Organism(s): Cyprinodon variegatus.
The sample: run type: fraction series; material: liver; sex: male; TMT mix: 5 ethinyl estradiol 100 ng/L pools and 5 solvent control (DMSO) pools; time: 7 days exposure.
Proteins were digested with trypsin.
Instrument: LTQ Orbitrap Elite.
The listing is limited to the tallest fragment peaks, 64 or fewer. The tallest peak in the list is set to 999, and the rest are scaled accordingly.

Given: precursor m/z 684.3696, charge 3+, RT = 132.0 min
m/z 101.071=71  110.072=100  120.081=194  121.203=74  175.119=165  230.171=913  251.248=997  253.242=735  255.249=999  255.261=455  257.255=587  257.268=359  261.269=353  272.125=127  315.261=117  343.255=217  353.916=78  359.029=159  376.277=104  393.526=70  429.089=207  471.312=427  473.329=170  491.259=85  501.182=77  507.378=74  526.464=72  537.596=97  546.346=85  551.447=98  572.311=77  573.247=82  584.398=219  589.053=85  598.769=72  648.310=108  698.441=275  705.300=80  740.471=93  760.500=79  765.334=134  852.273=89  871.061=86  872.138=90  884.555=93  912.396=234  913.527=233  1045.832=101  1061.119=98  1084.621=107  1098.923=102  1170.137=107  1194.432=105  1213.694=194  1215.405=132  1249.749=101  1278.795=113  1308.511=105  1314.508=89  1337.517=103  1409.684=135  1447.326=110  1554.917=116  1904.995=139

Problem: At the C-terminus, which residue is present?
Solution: Arginine, R.

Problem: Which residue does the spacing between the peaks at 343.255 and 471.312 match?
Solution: Subtraction gives 128.057, which matches the residue mass of glutamine (Q) (128.059).

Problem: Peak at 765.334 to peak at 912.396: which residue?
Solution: The gap comes to 147.062. The residue that fits is phenylalanine (F), residue mass 147.068.

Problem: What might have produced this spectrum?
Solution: [TMT6plex]-LQINQSIIFC[Carbamidomethyl]NSTQR
Conf.: very high
Competing matches: -

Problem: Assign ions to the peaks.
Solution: 101.071 Imm-Q; 120.081 Imm-F; 175.119 y1; 230.171 tag ion; 315.261 a1; 343.255 b1; 471.312 b2; 491.259 y4; 584.398 b3; 698.441 b4; 765.334 y6; 912.396 y7; 913.527 b6